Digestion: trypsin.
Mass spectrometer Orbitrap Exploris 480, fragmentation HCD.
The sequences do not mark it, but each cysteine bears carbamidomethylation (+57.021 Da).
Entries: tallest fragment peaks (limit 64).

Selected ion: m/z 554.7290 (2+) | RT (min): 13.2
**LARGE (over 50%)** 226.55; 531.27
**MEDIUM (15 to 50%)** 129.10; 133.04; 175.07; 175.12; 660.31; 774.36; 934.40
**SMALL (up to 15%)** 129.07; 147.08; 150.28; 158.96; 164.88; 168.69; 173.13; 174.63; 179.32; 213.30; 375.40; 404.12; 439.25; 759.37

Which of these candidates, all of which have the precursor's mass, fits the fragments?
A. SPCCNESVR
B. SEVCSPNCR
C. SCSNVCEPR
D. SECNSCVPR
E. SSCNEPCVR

The answer is E, SSCNEPCVR.

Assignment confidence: 99%
Ion assignments: immonium C(cam) 133.04, a2 147.08, b2 175.07, y1 175.12, CNE internal 404.12, y4 531.27, y5 660.31, y6 774.36, y7 934.40